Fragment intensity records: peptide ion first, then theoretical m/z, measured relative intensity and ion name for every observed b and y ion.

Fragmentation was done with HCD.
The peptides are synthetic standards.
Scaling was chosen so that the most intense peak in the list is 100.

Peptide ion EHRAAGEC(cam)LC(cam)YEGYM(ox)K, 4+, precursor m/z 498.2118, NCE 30
147.113, 10 y1
267.109, 4 b2
294.148, 12 y2
376.178, 14 b7²⁺
403.673, 1 y6²⁺
423.210, 2 b3
456.193, 100 b8²⁺
483.688, 2 y7²⁺
512.735, 41 b9²⁺
514.233, 57 y4
565.284, 6 b5
592.750, 27 b10²⁺
622.306, 5 b6
643.276, 31 y5
674.282, 4 b11²⁺
751.348, 16 b7
806.339, 31 y6
911.379, 13 b8
966.370, 6 y7
1024.463, 12 b9

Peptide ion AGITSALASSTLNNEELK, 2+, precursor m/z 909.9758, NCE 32
129.066, 1 b2
147.113, 7 y1
242.150, 11 b3
260.197, 9 y2
343.198, 23 b4
389.239, 8 y3
430.230, 9 b5
501.267, 26 b6
518.282, 10 y4
614.351, 12 b7
632.325, 17 y5
685.388, 5 b8
746.368, 28 y6
772.420, 3 b9
859.452, 17 y7
960.500, 28 y8
1047.532, 64 y9
1134.564, 96 y10
1205.601, 100 y11
1301.670, 5 b14
1318.685, 44 y12
1389.722, 22 y13
1476.754, 23 y14
1577.802, 5 y15

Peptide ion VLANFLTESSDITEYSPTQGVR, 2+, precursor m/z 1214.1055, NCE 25
175.119, 18 y1
331.209, 21 y3
459.267, 5 y4
560.315, 5 y5
657.368, 100 y6
744.400, 94 y7
759.440, 9 b7
888.483, 12 b8
907.463, 47 y8
975.515, 7 b9
1036.506, 28 y9
1062.547, 4 b10
1137.553, 66 y10
1177.573, 17 b11
1250.638, 20 y11
1290.658, 10 b12
1365.664, 23 y12
1391.705, 5 b13
1452.697, 30 y13
1520.748, 3 b14
1539.729, 56 y14
1668.771, 37 y15
1683.811, 4 b15
1770.843, 7 b16

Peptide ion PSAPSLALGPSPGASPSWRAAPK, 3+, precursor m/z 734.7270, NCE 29
147.113, 15 y1
185.092, 32 b2
244.166, 36 y2
256.129, 44 b3
315.203, 4 y3
408.230, 5 y7²⁺
456.756, 21 y8²⁺
500.272, 11 y9²⁺
535.791, 5 y10²⁺
612.828, 82 y12²⁺
624.335, 21 b7
656.344, 4 y13²⁺
704.870, 47 y14²⁺
733.381, 90 y15²⁺
737.419, 18 b8
789.923, 52 y16²⁺
794.441, 16 b9
825.442, 38 y17²⁺
881.984, 14 y18²⁺
912.505, 40 y8
925.500, 18 y19²⁺
974.026, 100 y20²⁺
980.008, 5 b21²⁺
999.537, 21 y9
1009.545, 27 y21²⁺
1053.061, 25 y22²⁺
1070.574, 5 y10
1127.596, 8 y11
1224.648, 31 y12
1311.680, 6 y13
1408.733, 13 y14
1465.755, 17 y15

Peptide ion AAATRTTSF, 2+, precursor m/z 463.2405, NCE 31
143.081, 33 b2
166.086, 35 y1
253.118, 17 y2
611.315, 10 y5
673.363, 7 b7
712.362, 26 y6
760.395, 13 b8
783.400, 100 y7
854.437, 22 y8

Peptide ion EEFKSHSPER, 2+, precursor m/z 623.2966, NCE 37
175.119, 41 y1
259.092, 36 b2
401.214, 28 y3
420.720, 25 y7²⁺
488.246, 22 y4
625.305, 37 y5
712.337, 100 y6

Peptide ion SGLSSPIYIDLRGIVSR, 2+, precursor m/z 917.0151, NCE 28
175.119, 22 y1
258.145, 7 b3
262.151, 3 y2
345.177, 3 b4
361.219, 6 y3
432.209, 6 b5
474.303, 2 y4
531.325, 16 y5
642.346, 6 b7
701.414, 15 y12²⁺
744.930, 9 y13²⁺
788.446, 5 y14²⁺
800.510, 100 y7
805.409, 8 b8
844.988, 6 y15²⁺
915.537, 5 y8
1033.520, 48 b10
1302.705, 3 b12
1401.821, 2 y12
1472.811, 2 b14
1658.911, 2 b16

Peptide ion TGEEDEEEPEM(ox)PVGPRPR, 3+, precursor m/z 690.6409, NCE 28
159.076, 34 b2
175.119, 7 y1
288.119, 37 b3
291.677, 6 y5²⁺
389.738, 13 y7²⁺
417.162, 20 b4
463.255, 9 y8²⁺
532.189, 11 b5
576.303, 100 y10²⁺
640.824, 51 y11²⁺
661.231, 6 b6
705.346, 57 y12²⁺
769.867, 40 y13²⁺
827.380, 95 y14²⁺
891.902, 72 y15²⁺
956.423, 23 y16²⁺
984.934, 25 y17²⁺

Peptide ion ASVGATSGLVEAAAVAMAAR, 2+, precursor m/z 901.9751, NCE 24
175.119, 11 y1
246.156, 7 y2
258.145, 3 b3
315.166, 10 b4
317.193, 13 y3
386.203, 13 b5
448.234, 17 y4
487.251, 16 b6
519.271, 42 y5
574.283, 7 b7
618.339, 25 y6
631.305, 3 b8
689.376, 34 y7
709.377, 4 y15²⁺
744.389, 25 b9
760.413, 42 y8
773.406, 7 y17²⁺
822.941, 14 y18²⁺
831.451, 42 y9
843.457, 13 b10
960.493, 100 y10
972.500, 12 b11
1043.537, 6 b12
1059.562, 99 y11
1114.574, 6 b13
1172.646, 23 y12
1185.611, 3 b14
1229.667, 58 y13
1284.679, 5 b15
1316.699, 54 y14
1417.747, 44 y15
1488.784, 3 y16
1545.805, 9 y17

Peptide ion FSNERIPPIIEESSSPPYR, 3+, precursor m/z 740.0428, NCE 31
175.119, 12 y1
235.108, 4 b2
266.648, 17 y4²⁺
338.182, 3 y2
374.193, 4 b6²⁺
422.719, 26 b7²⁺
435.235, 13 y3
471.246, 61 b8²⁺
527.788, 39 b9²⁺
532.288, 100 y4
584.330, 20 b10²⁺
619.320, 42 y5
634.294, 16 b5
648.851, 24 b11²⁺
706.352, 48 y6
713.372, 7 b12²⁺
736.375, 15 y13²⁺
747.378, 45 b6
793.384, 71 y7
844.431, 9 b7
922.427, 53 y8
1036.026, 5 y18²⁺
1051.469, 40 y9
1054.568, 73 b9
1164.553, 18 y10
1167.652, 23 b10
1296.695, 8 b11